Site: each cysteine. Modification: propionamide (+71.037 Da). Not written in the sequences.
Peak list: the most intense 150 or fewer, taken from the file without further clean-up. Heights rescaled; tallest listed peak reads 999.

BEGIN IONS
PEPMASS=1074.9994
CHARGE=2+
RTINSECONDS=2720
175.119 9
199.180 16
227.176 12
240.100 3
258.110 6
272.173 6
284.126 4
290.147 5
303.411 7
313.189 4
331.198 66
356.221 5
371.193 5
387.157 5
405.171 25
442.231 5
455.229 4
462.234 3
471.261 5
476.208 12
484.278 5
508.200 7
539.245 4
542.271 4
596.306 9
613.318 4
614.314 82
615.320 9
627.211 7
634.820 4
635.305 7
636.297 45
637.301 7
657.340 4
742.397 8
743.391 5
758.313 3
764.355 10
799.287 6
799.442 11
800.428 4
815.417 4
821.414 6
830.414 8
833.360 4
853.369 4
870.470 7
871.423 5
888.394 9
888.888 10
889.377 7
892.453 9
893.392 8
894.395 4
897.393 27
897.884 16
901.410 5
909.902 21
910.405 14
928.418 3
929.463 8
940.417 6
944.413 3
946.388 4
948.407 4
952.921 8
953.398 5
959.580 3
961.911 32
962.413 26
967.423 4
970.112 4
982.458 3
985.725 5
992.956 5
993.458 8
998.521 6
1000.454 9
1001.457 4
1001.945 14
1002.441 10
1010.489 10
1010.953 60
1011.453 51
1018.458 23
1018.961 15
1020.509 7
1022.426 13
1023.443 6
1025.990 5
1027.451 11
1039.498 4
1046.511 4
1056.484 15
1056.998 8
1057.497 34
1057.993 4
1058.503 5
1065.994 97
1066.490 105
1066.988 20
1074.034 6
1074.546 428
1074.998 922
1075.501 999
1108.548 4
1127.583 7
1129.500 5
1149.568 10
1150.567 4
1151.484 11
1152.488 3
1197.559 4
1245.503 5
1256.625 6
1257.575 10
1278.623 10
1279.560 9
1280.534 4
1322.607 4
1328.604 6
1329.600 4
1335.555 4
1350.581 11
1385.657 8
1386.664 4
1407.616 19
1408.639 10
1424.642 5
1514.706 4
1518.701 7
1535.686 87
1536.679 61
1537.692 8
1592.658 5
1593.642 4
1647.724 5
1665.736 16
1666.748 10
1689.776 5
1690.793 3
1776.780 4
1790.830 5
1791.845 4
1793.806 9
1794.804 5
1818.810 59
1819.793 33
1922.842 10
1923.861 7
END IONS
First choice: ILEQEEEEEQAGKPGEPSK with a sodium ion in place of a proton (+21.982 Da) (unlocalised)
Assignment confidence: 90%
Protein: Serrate RNA effector molecule homolog (SRRT, Q9BXP5); Protein's organism: Homo sapiens; Observed mass: 2147.984 Da
Explained peaks: 199.180 a2, 227.176 b2, 240.100 int EQ-H2O, 258.110 int EQ, 284.126 int PGE, 313.189 y3-H2O, 331.198 y3, 356.221 b3, 371.193 int LEQ, 442.231 y4-H2O, 484.278 b4, 596.306 y6-H2O, 614.314 y6, 615.320 y6 iso1, 635.305 b5, 742.397 y7, 764.355 b6, 799.442 y8, 833.360 y15(2+), 870.470 y9, 888.394 y16-H2O(2+), 888.888 y16-NH3(2+), 893.392 b7, 894.395 b7 iso1, 897.393 y16(2+), 901.410 b16-NH3(2+), 909.902 b16(2+), 910.405 b16(2+) iso1, 952.921 y17-H2O(2+), 953.398 y17-NH3(2+), 961.911 y17(2+), 962.413 y17(2+) iso1, 992.956 b18-H2O(2+), 993.458 b18-H2O(2+) iso1, 998.521 y10, 1001.945 b18(2+), 1002.441 b18(2+) iso1, 1018.458 y18(2+), 1018.961 y18(2+) iso1, 1022.426 b8, 1065.994 precursor-H2O(2+), 1066.490 precursor-H2O(2+) iso1, 1066.988 precursor-H2O(2+) iso2, 1074.998 precursor(2+), 1075.501 precursor(2+) iso1, 1127.583 y11, 1151.484 b9, 1152.488 b9 iso1, 1256.625 y12, 1279.560 b10, 1350.581 b11, 1385.657 y13, 1386.664 y13 iso1, 1407.616 b12, 1514.706 y14, 1535.686 b13, 1536.679 b13 iso1, 1537.692 b13 iso2, 1647.724 y15-H2O, 1665.736 y15, 1666.748 y15 iso1, 1689.776 b15, 1690.793 b15 iso1, 1776.780 y16-NH3, 1793.806 y16, 1794.804 y16 iso1, 1818.810 b16, 1922.842 y17, 1923.861 y17 iso1

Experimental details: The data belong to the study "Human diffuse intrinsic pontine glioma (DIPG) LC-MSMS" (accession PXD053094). Source species: Homo sapiens. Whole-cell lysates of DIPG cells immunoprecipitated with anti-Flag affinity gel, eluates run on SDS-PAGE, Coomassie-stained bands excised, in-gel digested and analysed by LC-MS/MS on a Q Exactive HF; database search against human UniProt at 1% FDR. Proteolysis: trypsin. Spectra were acquired by HCD fragmentation; the instrument was Q Exactive HF.